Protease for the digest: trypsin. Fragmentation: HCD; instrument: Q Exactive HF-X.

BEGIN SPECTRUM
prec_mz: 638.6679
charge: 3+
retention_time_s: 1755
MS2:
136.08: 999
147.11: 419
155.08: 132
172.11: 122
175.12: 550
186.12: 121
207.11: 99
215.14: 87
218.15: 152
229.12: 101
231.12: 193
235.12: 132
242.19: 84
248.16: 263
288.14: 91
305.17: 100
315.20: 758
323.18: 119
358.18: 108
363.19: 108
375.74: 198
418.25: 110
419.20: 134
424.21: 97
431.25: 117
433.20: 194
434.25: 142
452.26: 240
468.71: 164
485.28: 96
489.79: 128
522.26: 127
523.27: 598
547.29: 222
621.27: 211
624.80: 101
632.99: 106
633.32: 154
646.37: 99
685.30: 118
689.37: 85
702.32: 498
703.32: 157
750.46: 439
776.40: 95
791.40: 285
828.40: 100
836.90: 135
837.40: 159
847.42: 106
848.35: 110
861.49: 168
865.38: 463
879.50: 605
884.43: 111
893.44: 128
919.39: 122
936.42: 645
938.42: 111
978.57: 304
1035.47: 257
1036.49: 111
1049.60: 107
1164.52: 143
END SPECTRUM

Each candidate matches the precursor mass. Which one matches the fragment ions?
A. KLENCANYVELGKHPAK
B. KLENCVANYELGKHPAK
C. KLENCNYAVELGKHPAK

Option: C; peptide: KLENCNYAVELGKHPAK.

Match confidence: 0.99
Matched peaks: 147.11 y(1); 218.15 y(2); 315.20 y(3); 452.26 y(4); 750.46 y(7); 375.74 y(7)^2; 879.50 y(8); 978.57 y(9); 489.79 y(9)^2; 1049.60 y(10); 836.90 y(15)^2; 893.44 y(16)^2; 242.19 b(2); 485.28 b(4); 702.32 b(6); 865.38 b(7); 433.20 b(7)^2; 936.42 b(8); 468.71 b(8)^2; 1164.52 b(10); 884.43 b(16)^2; 434.25 y(4)-18; 861.49 y(8)-18; 431.25 y(8)-18^2; 828.40 y(15)-17^2; 685.30 b(6)-17; 848.35 b(7)-17; 919.39 b(8)-17; 791.40 b(14)-18^2; 632.99 precursor-17^3; 186.12 int GK; 229.12 int VE; 235.12 int HP; 323.18 int GKH; 136.08 imm Y; 633.32 precursor-17^3 13C; 837.40 y(15)^2 13C